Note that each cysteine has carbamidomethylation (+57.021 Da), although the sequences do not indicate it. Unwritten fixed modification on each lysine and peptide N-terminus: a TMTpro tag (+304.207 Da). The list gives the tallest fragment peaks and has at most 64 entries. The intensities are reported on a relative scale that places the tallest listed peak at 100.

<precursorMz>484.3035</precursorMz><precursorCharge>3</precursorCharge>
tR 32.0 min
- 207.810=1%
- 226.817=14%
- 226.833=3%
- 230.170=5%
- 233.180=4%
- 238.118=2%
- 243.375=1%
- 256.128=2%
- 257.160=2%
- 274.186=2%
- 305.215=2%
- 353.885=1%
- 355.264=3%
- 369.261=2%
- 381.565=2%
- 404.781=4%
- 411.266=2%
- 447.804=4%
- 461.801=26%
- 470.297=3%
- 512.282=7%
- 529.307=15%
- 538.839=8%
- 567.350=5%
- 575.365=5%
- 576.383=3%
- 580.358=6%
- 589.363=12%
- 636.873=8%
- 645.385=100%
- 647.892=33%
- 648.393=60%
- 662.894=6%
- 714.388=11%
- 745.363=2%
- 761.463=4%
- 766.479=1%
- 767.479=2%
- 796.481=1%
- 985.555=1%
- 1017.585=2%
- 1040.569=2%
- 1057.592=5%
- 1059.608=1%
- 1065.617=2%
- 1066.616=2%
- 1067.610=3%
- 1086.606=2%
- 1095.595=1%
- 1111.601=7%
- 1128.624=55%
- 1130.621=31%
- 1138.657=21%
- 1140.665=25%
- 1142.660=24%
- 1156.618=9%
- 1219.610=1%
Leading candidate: KANPGTVR
Confidence: secure, 99%
Chemical formula: C51[13C]14H113N15[15N]4O17
Bonds covered: 5 of 7
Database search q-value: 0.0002
Protein's organism: Bdellovibrio bacteriovorus
Ions assigned: 461.80 b3^2+ | 529.31 y5 | 589.36 b6^2+ | 714.39 y7 | 538.84 b5^2+ | 512.28 y5-17 | 580.36 b6-18^2+ | 404.78 b2^2+ | 257.16 y2-17 | 369.26 b1^2+ | 305.22 tag ion | 274.19 y2

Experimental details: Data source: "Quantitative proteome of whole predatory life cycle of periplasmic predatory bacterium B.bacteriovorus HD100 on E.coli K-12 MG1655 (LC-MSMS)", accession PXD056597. The sample is from Bdellovibrio bacteriovorus HD100. Conditions of this sample: strain: HD100 and K-12 MG1655; material: cell pellet; genotype: wild type; medium: Ca/HEPES buffer. The protein sample was treated with trypsin for digestion. MS/MS acquired on Orbitrap Fusion Lumos.